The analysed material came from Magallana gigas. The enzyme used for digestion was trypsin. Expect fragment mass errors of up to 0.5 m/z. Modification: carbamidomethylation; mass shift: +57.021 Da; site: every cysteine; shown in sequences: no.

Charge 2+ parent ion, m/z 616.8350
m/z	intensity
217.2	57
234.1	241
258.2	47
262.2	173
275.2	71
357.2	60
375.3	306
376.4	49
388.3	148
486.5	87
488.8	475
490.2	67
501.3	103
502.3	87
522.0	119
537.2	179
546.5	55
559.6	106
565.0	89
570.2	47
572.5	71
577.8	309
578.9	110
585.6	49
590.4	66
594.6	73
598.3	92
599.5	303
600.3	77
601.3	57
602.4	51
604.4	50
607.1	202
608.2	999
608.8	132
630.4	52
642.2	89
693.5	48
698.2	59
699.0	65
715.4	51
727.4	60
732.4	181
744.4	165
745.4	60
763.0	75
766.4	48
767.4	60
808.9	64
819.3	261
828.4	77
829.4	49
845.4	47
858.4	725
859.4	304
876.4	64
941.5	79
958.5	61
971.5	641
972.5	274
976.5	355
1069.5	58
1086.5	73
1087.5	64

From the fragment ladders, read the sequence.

The precursor sits at m/z 616.8350 with charge 2+, so the neutral mass is 1231.655 Da.

y fragments, read from the C-terminus, starting with one water and one proton (19.018):
y2 275.2: +256.2 = tentatively K/Q + K/Q
y3 388.3: +113.1 = L/I
y4 501.3: +113.0 = L/I
y5 630.4: +129.1 = E
y6 744.4: +114.0 = N
y7 858.4: +114.0 = N
y8 971.5: +113.1 = L/I
Remaining mass between the last y ion and MH+: 261.2 = a gap that may be C(+57.02) + T, or F + N, or M(+15.99) + N (this step gives no order)

We read the b series from the N-terminus, starting from a proton (1.007):
b2 262.2: +261.2 = a gap that may be C(+57.02) + T, or F + N, or M(+15.99) + N (this step gives no order)
b3 375.3: +113.1 = L/I
b? 732.4: +357.1 = a gap (residues unknown)
b? 845.4: +113.0 = L/I
b? 958.5: +113.1 = L/I
b? 1086.5: +128.0 = K/Q
From the last b ion to the whole peptide (MH+, less water): 128.2 = K/Q

Reading, N- to C-terminus: <gap 261.2>LNNELL(K/Q)(K/Q) (unresolved stretches are given as masses). Read L as L or I.

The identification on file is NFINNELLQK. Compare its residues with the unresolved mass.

NF weighs 261.111, for the gap of 261.2.
Its calculated mass is 1231.656 Da, and the precursor gives 1231.655.

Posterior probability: 99%
Assignments: 234.1 a2 | 258.2 y2-NH3 | 262.2 b2 | 275.2 y2 | 357.2 b3-H2O | 375.3 b3 | 376.4 b3 isotope | 388.3 y3 | 486.5 y8²⁺ | 501.3 y4 | 608.2 parent-H2O²⁺ | 608.8 parent-NH3²⁺ | 630.4 y5 | 715.4 b6-NH3 | 727.4 y6-NH3 | 732.4 b6 | 744.4 y6 | 745.4 y6 isotope | 828.4 b7-NH3 | 829.4 b7-NH3 isotope | 845.4 b7 | 858.4 y7 | 859.4 y7 isotope | 941.5 b8-NH3 | 958.5 b8 | 971.5 y8 | 972.5 y8 isotope | 1069.5 b9-NH3 | 1086.5 b9 | 1087.5 b9 isotope